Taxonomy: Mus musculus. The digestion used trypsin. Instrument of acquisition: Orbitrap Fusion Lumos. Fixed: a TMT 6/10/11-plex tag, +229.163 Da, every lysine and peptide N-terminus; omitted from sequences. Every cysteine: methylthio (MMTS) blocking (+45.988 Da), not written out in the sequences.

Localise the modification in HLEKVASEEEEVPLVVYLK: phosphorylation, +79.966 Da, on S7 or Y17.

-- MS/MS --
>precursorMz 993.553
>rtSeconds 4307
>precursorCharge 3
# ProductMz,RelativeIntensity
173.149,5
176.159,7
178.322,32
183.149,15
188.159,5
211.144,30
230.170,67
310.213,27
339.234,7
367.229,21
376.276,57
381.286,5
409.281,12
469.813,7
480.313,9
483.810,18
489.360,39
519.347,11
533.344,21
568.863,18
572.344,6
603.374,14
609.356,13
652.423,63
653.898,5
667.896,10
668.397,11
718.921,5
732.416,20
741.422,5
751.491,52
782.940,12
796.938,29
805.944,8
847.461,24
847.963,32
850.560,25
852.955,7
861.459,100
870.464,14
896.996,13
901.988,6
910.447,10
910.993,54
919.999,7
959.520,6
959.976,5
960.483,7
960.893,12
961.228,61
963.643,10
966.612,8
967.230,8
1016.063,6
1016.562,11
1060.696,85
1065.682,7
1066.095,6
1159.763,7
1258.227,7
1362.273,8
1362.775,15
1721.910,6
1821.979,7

With the modification at S7, the peptide reads HLEKVAS(ph)EEEEVPLVVYLK. S7, not Y17, is consistent with y3 at 652.423, y4 at 751.491 and y7 at 1060.696.

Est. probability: 0.99
Fragment annotation: 376.276 y1 +K, 489.360 y2 +L, 652.423 y3 +Y, 751.491 y4 +V, 850.560 y5 +V, 963.643 y6 +L, 1060.696 y7 +P, 1159.763 y8 +V, 367.229 b1 +H, 480.313 b2 +L, 609.356 b3 +E, 966.612 b4 +K, 483.810 b4^2+, 1065.682 b5 +V, 533.344 b5^2+, 568.863 b6^2+ +A, 910.447 b11^2+, 959.976 b12^2+ +V, 603.374 b7-H3PO4^2+, 667.896 b8-H3PO4^2+, 732.416 b9-H3PO4^2+, 796.938 b10-H3PO4^2+, 1721.910 b11-H3PO4, 861.459 b11-H3PO4^2+, 910.993 b12-H3PO4^2+, 959.520 b13-H3PO4^2+, 1016.063 b14-H3PO4^2+, 339.234 a1, 960.893 precursor-H3PO4^3+, 183.149 int(PL-CO), 211.144 int(PL), 310.213 int(VPL), 409.281 int(VPLV), 572.344 int(PLVVY), 230.170 whole tag, 668.397 b8-H3PO4^2+ M+1, 960.483 b12^2+ M+1, 1016.562 b14-H3PO4^2+ M+1